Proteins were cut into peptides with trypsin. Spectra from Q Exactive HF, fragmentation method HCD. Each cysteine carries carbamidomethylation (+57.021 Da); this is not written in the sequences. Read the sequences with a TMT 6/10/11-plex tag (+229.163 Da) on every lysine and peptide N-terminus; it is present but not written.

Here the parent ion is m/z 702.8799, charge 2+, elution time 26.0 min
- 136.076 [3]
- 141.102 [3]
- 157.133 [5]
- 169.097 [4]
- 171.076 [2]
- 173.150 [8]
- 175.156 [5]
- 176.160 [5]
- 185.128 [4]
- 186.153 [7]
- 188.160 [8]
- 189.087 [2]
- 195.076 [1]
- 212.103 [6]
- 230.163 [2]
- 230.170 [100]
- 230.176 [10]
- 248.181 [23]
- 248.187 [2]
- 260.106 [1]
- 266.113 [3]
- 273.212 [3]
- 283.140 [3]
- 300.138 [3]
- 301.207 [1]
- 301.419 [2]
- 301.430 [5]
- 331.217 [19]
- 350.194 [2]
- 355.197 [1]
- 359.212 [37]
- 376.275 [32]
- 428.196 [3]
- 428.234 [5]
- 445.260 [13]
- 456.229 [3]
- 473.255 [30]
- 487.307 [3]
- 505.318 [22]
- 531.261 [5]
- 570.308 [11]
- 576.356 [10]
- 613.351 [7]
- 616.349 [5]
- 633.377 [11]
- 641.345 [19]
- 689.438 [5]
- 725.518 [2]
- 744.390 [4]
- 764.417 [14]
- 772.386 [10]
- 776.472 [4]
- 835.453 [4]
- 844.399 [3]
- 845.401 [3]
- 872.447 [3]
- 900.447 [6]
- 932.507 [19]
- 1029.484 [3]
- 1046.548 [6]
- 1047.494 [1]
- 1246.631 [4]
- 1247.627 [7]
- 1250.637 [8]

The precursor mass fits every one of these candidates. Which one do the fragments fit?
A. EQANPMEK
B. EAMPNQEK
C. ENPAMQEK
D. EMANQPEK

Answer: C (ENPAMQEK).

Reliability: very high, 99%
What each peak is: cleaved tag (230.170); b1 (359.212); y1 (376.275); b2 (473.255); y2 (505.318); y6 (932.507); a1 (331.217); b4 (641.345); y4 (764.417); a2 (445.260); y3 (633.377); b3 (570.308); b5 (772.386); a4 (613.351); b6 (900.447); internal NP (212.103); y7 (1046.548); y3-NH3 (616.349); y5 (835.453); a5 (744.390); internal PA (169.097); b7 (1029.484); b2-NH3 (456.229); y2-H2O (487.307); internal NPA (283.140); internal PAM (300.138); internal PAMQ (428.196); a6 (872.447); internal PA-CO (141.102); internal MQ (260.106)